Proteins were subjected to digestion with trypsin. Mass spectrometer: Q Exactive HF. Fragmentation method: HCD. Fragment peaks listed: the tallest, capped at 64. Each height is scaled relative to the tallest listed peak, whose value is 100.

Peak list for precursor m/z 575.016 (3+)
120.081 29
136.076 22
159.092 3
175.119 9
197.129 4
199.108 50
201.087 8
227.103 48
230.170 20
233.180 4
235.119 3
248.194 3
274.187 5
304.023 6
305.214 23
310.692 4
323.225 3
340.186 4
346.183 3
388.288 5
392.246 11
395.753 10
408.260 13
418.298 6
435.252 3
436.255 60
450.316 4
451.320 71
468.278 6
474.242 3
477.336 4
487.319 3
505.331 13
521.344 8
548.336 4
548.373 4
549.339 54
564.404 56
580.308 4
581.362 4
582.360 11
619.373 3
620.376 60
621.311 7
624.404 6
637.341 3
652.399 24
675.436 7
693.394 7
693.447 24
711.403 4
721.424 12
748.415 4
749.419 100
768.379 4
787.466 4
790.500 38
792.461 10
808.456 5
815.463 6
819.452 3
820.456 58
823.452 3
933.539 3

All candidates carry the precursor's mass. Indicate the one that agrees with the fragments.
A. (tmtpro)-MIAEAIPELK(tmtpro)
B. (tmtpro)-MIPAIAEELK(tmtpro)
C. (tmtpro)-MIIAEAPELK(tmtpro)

Best fit: A
Series b and y, matched ions: 11 for A, 5 for B and 8 for C.

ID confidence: firm, 99%
Peaks accounted for: 199.108 -> int PE-CO, 201.087 -> int AE, 227.103 -> int PE, 305.214 -> whole tag, 340.186 -> int IPE, 395.753 -> y(4)++, 408.260 -> a(1), 436.255 -> b(1), 451.320 -> y(1), 521.344 -> a(2), 549.339 -> b(2), 564.404 -> y(2), 620.376 -> b(3), 675.436 -> y(3)-H2O, 693.447 -> y(3), 721.424 -> a(4), 749.419 -> b(4), 790.500 -> y(4), 792.461 -> a(5), 820.456 -> b(5), 933.539 -> b(6)